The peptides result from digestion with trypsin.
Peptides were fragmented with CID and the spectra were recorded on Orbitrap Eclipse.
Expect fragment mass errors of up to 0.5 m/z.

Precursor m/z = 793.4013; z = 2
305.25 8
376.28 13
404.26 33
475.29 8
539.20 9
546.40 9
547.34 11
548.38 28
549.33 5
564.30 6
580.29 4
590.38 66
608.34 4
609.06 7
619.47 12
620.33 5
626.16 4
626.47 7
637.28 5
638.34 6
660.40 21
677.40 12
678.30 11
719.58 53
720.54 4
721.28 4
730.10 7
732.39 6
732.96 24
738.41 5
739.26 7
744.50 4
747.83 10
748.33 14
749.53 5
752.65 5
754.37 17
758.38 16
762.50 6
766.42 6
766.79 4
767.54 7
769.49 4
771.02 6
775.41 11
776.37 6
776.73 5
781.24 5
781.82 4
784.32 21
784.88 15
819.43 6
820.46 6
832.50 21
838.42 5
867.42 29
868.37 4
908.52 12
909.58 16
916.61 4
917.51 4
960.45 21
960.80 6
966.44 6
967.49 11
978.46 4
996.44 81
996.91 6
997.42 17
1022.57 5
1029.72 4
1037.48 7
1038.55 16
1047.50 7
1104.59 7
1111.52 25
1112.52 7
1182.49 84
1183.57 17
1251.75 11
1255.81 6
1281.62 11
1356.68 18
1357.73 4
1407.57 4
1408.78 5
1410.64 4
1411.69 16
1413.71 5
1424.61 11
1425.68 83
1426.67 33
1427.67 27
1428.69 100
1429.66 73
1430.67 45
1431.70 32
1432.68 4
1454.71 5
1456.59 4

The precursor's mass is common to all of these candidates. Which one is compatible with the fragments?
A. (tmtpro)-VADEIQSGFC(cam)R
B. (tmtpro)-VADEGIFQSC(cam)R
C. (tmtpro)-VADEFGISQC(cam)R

(tmtpro)-VADEIQSGFC(cam)R, choice A.

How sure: near certain, 99%
Fragment matches:
376.28  a1
404.26  b1
475.29  b2
539.20  y4
547.34  y9-H2O²⁺
590.38  b3
608.34  y5-H2O
719.58  b4
720.54  b4+i
754.37  y6
784.32  prec-H2O²⁺
832.50  b5
867.42  y7
868.37  y7+i
960.45  b6
978.46  y8-H2O
996.44  y8
1047.50  b7
1104.59  b8
1111.52  y9
1112.52  y9+i
1182.49  y10
1183.57  y10+i
1251.75  b9
1411.69  b10